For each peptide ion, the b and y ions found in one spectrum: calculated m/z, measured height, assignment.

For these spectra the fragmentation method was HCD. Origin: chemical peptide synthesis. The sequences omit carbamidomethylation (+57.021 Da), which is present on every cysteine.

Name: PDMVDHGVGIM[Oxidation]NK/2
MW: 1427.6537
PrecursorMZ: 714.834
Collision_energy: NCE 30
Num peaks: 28
147.11 30 y1
213.09 100 b2
261.16 50 y2
344.13 94 b3
408.19 50 y3
436.23 8 y8²⁺
443.20 22 b4
493.74 8 y9²⁺
521.28 8 y4
543.27 16 y10²⁺
558.22 60 b5
578.30 55 y5
584.76 16 b11²⁺
608.79 85 y11²⁺
666.31 41 y12²⁺
677.37 8 y6
695.28 56 b6
734.39 68 y7
752.30 34 b7
851.37 51 b8
871.45 60 y8
908.39 38 b9
986.47 64 y9
1021.48 52 b10
1085.54 22 y10
1168.51 27 b11
1216.58 6 y11
1282.56 8 b12

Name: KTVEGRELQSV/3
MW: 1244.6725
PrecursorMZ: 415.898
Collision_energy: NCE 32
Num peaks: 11
118.09 100 y1
205.12 93 y2
230.15 15 b2
329.22 7 b3
336.20 4 b6²⁺
400.72 41 b7²⁺
457.26 71 b8²⁺
458.26 7 b4
521.29 39 b9²⁺
564.80 10 b10²⁺
1041.57 4 b9

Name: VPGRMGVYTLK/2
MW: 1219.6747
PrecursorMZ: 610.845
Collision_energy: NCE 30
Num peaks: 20
147.11 50 y1
197.13 3 b2
260.20 30 y2
349.19 1 b7²⁺
361.24 12 y3
410.25 2 b4
430.73 7 b8²⁺
481.25 15 b9²⁺
512.78 4 y9²⁺
524.31 7 y4
537.79 5 b10²⁺
561.31 100 y10²⁺
598.31 5 b6
697.38 14 b7
811.44 3 y7
860.44 23 b8
961.49 39 b9
1024.56 9 y9
1074.58 33 b10
1121.61 13 y10

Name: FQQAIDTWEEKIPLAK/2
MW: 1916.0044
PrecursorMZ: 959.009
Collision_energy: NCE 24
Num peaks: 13
147.11 5 y1
218.15 11 y2
276.13 28 b2
404.19 20 b3
428.29 100 y4
475.23 28 b4
541.37 8 y5
588.31 18 b5
703.34 9 b6
821.45 9 y14²⁺
1214.68 9 y10
1329.70 18 y11
1489.73 15 b12

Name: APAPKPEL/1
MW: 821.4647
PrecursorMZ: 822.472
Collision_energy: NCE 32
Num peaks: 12
169.10 17 b2
240.13 6 b3
261.14 2 y2
337.19 9 b4
358.20 100 y3
465.28 29 b5
486.29 10 y4
562.33 3 b6
583.34 63 y5
654.38 11 y6
691.38 9 b7
751.43 8 y7

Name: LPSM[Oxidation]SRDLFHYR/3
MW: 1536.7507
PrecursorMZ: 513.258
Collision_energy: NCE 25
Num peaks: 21
175.12 2 y1
211.14 7 b2
238.12 1 y3²⁺
311.66 1 y4²⁺
338.18 1 y2
344.68 1 b6²⁺
368.20 2 y5²⁺
402.19 1 b7²⁺
458.73 1 b8²⁺
475.24 3 y3
547.28 2 y8²⁺
600.80 1 b10²⁺
620.80 5 y9²⁺
622.31 2 y4
664.31 49 y10²⁺
682.33 7 b11²⁺
688.34 1 b6
712.84 100 y11²⁺
735.39 1 y5
803.37 1 b7
916.46 1 b8

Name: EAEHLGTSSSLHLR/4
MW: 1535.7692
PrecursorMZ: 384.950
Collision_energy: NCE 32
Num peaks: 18
175.12 38 y1
201.09 3 b2
213.13 41 y3²⁺
269.68 17 y4²⁺
288.20 51 y2
313.19 20 y5²⁺
356.71 28 y6²⁺
400.22 22 y7²⁺
403.22 8 y11³⁺
425.26 100 y3
450.75 4 y8²⁺
479.26 10 y9²⁺
538.35 38 y4
625.38 51 y5
712.41 40 y6
799.44 24 y7
900.49 4 y8
957.51 10 y9

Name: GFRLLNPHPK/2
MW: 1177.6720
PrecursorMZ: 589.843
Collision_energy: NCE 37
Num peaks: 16
147.11 35 y1
205.10 4 b2
244.17 100 y2
351.21 4 b6²⁺
361.20 9 b3
381.22 3 y3
399.73 7 b7²⁺
468.26 5 b8²⁺
474.28 3 b4
478.28 5 y4
587.37 9 b5
701.41 87 b6
705.40 2 y6
798.46 8 b7
818.49 2 y7
935.52 62 b8

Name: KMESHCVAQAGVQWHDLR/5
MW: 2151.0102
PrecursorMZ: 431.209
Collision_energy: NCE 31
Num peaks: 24
175.12 26 y1
260.14 4 b2
270.65 13 y4²⁺
288.20 100 y2
307.14 7 b5²⁺
315.14 2 b8³⁺
361.19 1 y9³⁺
363.69 7 y5²⁺
387.16 47 b6²⁺
403.23 24 y3
427.72 9 y6²⁺
436.69 41 b7²⁺
472.21 31 b8²⁺
477.25 8 y7²⁺
505.76 21 y8²⁺
536.24 5 b9²⁺
540.29 41 y4
541.28 20 y9²⁺
613.28 16 b5
726.37 45 y5
773.31 8 b6
854.43 16 y6
872.38 3 b7
943.41 4 b8

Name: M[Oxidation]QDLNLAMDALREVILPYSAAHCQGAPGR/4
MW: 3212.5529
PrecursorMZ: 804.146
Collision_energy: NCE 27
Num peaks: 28
175.12 35 y1
276.10 77 b2
329.19 29 y3
391.13 63 b3
441.70 29 y8²⁺
457.25 20 y5
477.22 16 y9²⁺
504.21 28 b4
556.26 10 y11²⁺
585.31 14 y6
618.26 9 b5
686.31 100 y13²⁺
699.03 15 y19³⁺
722.71 31 y20³⁺
731.34 18 b6
742.86 34 y14²⁺
745.34 29 y7
761.06 22 y21³⁺
799.40 76 y15²⁺
808.89 15 b14²⁺
828.41 96 y23³⁺
865.43 29 b15²⁺
866.11 50 y24³⁺
904.12 76 y25³⁺
941.82 34 y26³⁺
970.50 56 b17²⁺
980.16 83 y27³⁺
1206.60 46 y22²⁺

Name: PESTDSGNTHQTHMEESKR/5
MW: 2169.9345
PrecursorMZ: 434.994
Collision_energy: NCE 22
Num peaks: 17
175.12 3 y1
195.63 24 y3²⁺
227.10 11 b2
314.13 6 b3
390.19 11 y6²⁺
415.18 20 b4
461.89 19 y11³⁺
499.90 38 y12³⁺
518.91 80 y13³⁺
530.21 46 b5
547.92 100 y14³⁺
551.56 4 b15³⁺
586.26 31 y15³⁺
594.57 11 b16³⁺
641.80 9 y10²⁺
648.33 4 y5
777.86 4 y13²⁺